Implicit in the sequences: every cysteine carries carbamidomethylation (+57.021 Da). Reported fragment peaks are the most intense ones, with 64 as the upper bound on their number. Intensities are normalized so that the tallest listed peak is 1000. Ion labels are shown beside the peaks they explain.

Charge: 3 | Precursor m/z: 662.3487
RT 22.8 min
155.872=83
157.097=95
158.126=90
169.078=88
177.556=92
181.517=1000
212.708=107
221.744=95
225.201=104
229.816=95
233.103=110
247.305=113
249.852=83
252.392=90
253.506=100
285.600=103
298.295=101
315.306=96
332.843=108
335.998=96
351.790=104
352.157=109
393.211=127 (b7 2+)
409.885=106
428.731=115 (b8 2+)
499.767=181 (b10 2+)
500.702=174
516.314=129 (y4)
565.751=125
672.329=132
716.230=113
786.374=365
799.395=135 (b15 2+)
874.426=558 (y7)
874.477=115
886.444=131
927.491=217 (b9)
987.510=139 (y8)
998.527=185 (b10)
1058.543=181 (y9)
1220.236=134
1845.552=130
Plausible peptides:
- KELASQQAAALNDEQLQK (90%)
Theoretical neutral mass: 1984.0225 Da
Error: +0.9 ppm
Bond coverage: 7 of 17
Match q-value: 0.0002
Observed mass: 1984.024 Da

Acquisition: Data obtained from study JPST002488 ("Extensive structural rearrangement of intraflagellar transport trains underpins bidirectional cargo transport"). Sample species: Chlamydomonas reinhardtii. Experimental condition: strain: CC-4422 (dhc1b-3, mt+); genotype: dhc1b-3 temperature-sensitive dynein-2 heavy chain mutant; material: cilia; treatment: 34 °C for 10 hours, in situ DSSO cross-linking; medium: Tris-acetate-phosphate (TAP); extract: DSSO cross-linked peptides, size exclusion chromatography fraction; fraction: SEC C4. Proteolysis was carried out with trypsin. Instrument for these spectra: Orbitrap Eclipse.